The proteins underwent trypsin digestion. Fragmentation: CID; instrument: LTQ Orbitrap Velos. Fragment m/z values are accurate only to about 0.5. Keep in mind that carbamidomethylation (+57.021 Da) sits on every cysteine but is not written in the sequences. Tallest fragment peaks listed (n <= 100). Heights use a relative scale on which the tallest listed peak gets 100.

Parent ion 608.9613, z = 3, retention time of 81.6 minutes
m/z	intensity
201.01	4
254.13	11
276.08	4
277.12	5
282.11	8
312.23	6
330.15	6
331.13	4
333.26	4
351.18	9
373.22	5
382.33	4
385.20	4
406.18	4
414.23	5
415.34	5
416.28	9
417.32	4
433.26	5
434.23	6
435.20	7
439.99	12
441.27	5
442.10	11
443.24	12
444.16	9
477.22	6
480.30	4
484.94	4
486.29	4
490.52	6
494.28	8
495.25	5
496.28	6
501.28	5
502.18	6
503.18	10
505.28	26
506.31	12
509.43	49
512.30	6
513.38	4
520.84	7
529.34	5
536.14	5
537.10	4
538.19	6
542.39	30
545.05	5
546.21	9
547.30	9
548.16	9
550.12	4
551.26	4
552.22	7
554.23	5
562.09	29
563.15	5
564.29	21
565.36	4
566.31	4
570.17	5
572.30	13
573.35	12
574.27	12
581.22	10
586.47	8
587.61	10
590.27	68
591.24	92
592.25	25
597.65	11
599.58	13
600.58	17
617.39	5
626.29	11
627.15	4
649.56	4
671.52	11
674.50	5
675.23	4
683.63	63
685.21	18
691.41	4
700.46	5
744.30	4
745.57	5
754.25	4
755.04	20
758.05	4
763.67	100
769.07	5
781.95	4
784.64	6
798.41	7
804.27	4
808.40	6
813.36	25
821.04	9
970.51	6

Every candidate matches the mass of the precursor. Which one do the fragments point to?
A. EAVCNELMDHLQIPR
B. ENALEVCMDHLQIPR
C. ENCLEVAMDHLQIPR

Option A, EAVCNELMDHLQIPR. A count of matched b and y ions gives 13 for A, 8 for B and 10 for C.

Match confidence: secure
Peak assignments:
mz,ion
763.67,y12++ or y6
591.24,b10-H2O++
683.63,y11++
509.43,y12+++
542.39,y13+++
562.09,y9++
505.28,y8++
813.36,y13++
685.21,b6-H2O
600.58,b10++
439.99,y7++
574.27,b5
442.10,b4-H2O
254.13,y2-H2O
626.29,y5 or y10++
546.21,a5
385.20,y3
201.01,b2